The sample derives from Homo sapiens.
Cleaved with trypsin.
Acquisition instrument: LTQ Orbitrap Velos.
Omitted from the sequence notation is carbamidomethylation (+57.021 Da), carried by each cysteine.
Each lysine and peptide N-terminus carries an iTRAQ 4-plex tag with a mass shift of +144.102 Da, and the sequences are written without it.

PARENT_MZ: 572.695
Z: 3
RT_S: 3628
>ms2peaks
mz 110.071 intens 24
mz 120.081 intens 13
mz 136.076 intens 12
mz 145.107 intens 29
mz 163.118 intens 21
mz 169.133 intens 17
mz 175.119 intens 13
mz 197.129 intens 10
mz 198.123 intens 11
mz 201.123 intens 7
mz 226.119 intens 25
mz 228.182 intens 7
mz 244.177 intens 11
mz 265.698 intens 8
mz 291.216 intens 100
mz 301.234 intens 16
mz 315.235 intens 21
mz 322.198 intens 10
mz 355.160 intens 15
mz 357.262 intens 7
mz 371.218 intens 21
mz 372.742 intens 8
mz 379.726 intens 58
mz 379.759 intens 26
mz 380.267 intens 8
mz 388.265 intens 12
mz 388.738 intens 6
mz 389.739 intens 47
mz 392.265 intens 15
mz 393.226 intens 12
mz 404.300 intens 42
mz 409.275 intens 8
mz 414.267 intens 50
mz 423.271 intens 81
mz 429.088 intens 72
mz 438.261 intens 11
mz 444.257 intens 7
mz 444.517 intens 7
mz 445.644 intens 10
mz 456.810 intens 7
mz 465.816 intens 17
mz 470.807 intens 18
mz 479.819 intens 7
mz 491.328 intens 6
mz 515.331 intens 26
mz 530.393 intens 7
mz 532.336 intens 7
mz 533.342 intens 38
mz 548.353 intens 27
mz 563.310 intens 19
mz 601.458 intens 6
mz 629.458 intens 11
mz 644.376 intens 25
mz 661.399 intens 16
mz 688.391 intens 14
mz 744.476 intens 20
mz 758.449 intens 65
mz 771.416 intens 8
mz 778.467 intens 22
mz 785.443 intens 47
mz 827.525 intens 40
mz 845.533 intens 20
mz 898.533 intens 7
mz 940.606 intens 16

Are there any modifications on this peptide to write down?
Nope.

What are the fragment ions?
291.216 y1 +K | 404.300 y2 +I | 533.342 y3 +E | 661.399 y4 +Q | 758.449 y5 +P | 379.726 y5^2 | 530.393 b2 +KL | 265.698 b2^2 | 629.458 b3 +V | 315.235 b3^2 | 379.759 b4^2 +E | 845.533 b5 +S | 423.271 b5^2 | 479.819 b6^2 +L | 515.331 y3-18 | 644.376 y4-17 | 322.198 y4-18^2 | 371.218 y5-17^2 | 827.525 b5-18 | 414.267 b5-18^2 | 940.606 b6-18 | 470.807 b6-18^2 | 601.458 a3 | 198.123 internal-PQ-28 | 201.123 internal-SL | 226.119 internal-PQ | 355.160 internal-PQE | 145.107 intact tag | 380.267 b4^2 iso1

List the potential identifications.
KLVESLPQEIK
How sure: confident

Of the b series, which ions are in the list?
b2, b3, b4, b5 and b6.

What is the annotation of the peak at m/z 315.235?
The ion observed at m/z 315.235 is b3^2. It represents the first 3 residues (KLV), charge 2+.

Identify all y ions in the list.
y1, y2, y3, y4 and y5.

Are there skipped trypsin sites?
1, C-terminal to K1.